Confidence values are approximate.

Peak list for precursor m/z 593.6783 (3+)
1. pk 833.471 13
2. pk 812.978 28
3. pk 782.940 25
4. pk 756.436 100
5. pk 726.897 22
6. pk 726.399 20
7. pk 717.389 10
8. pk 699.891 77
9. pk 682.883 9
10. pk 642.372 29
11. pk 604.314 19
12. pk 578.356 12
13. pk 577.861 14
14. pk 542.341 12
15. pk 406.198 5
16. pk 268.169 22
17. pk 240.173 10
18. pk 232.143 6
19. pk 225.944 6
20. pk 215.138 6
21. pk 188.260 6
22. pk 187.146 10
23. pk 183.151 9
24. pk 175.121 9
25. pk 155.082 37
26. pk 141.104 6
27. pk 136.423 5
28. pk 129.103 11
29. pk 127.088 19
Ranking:
1. GPIIDEAALVVALREGR (prob. 0.99)
Modifications: none
Chemical formula: C78H135N23O24
Monoisotopic mass: 1778.0050 Da
Precursor error: +4.5 ppm
Explained intensity: 65%
Backbone bonds with an ion: 8 of 16
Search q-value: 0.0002
Source protein: D-glycerate dehydrogenase (C3Y92_17190, A0A4P6HNP9)
Residues whose order the peaks leave open: G1-P2, A8-E15
Fragment matches: [(756.436, "y14 2+"), (699.891, "y13 2+"), (155.082, "b2"), (642.372, "y12 2+"), (812.978, "y15 2+"), (268.169, "b3"), (127.088, "a2"), (577.861, "y11 2+"), (542.341, "y10 2+"), (240.173, "a3"), (175.121, "y1"), (232.143, "y2")]

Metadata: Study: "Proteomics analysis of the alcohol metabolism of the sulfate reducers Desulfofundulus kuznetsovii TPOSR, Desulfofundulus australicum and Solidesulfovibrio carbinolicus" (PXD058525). Sample conditions: material: cells; genotype: wild type; treatment: electron donor: ethanol; dose: 20 mM; medium: sulfate basal medium with cobalt and vitamin B12; time: mid-exponential phase. The protease used was trypsin. The peptide ions were fragmented by HCD; the mass spectrometer was Orbitrap Exploris 480.